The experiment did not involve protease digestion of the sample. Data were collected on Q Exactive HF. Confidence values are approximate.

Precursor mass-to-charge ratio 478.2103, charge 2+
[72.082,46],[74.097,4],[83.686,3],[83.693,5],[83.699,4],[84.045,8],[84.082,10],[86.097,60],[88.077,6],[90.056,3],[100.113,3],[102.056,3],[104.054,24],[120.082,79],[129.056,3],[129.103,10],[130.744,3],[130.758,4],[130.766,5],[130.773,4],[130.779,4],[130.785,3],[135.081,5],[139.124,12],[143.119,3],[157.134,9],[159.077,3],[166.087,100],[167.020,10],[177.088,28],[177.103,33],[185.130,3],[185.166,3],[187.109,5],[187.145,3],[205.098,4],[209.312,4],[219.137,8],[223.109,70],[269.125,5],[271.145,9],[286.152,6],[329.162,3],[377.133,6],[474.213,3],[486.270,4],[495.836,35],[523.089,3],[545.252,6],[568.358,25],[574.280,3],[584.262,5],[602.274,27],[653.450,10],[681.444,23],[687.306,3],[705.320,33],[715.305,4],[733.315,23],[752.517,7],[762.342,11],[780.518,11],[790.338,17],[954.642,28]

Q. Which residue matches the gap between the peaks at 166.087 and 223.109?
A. Peak-to-peak difference 57.022; matches glycine (G), residue mass 57.021.

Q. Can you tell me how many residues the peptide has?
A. Residue count: 9.

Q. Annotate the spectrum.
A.
mz,ion
166.087,y1+ +F
223.109,y2+ +G
286.152,b2+ +ER
474.213,b4+ +MG
545.252,b5+ +A
602.274,b6+ +G
733.315,b7+ +M
790.338,b8+ +G
205.098,y2-H2O+
269.125,b2-NH3+
584.262,b6-H2O+
715.305,b7-H2O+
102.056,a1+
574.280,a6+
705.320,a7+
762.342,a8+
84.045,E-H2O immonium
104.054,M immonium
120.082,F immonium

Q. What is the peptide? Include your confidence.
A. ERMGAGMGF (high)

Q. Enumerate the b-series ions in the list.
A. b2, b4, b5, b6, b7 and b8.

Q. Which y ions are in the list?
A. y1 and y2.